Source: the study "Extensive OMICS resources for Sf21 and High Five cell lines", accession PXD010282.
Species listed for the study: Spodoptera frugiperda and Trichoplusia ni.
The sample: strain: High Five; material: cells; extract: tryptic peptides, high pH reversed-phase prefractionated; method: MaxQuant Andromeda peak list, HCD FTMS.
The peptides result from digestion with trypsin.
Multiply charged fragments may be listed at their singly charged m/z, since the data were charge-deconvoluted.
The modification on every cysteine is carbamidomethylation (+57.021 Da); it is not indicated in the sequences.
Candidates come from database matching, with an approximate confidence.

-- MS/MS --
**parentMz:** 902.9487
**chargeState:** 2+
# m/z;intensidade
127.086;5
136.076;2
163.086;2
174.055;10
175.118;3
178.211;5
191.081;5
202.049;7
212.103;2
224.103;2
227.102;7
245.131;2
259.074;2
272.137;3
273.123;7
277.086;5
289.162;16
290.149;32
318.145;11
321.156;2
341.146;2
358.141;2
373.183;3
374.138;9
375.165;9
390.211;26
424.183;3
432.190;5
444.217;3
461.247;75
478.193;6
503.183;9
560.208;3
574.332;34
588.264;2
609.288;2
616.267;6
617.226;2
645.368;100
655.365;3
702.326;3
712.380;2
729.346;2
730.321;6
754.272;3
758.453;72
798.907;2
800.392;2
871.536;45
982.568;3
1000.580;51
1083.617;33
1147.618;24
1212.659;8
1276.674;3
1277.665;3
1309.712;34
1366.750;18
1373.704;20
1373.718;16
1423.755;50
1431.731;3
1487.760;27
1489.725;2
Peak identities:
  175.118 y1 +R
  289.162 y3 +GG
  390.211 y4 +T
  461.247 y5 +A
  574.332 y6 +I
  645.368 y7 +A
  758.453 y8 +I
  871.536 y9 +L
  1000.580 y10 +E
  1147.618 y11 +M[+15.9949]
  1373.704 y13 +PE
  1487.760 y15 +GG
  318.145 b2 +W[+31.9898]V
  375.165 b3 +G
  432.190 b4 +G
  272.137 y3-NH3
  373.183 y4-NH3
  444.217 y5-NH3
  982.568 y10-H2O
  1083.617 y11-CH4SO
  1212.659 y12-CH4SO
  1309.712 y13-CH4SO
  1423.755 y15-CH4SO
  191.081 a1
  290.149 a2
  212.103 int GGP
  227.102 int PE
  259.074 int EM[+15.9949]-H2O
  277.086 int EM[+15.9949]
  341.146 int GGPE
  374.138 int PEM[+15.9949]
  503.183 int PEM[+15.9949]E
  616.267 int PEM[+15.9949]EL
  729.346 int PEM[+15.9949]ELI
Proposed peptides:
- W[+31.9898]VGGPEM[+15.9949]ELIAIATGGR 90%
Modified residues: dioxidation on W1 and oxidation on M7
Formula: C78H125N21O26S
Monoisotopic mass: 1803.8825 Da
Precursor error: +0.2 ppm
Intensity explained: 85%
Bonds covered: 13 of 16
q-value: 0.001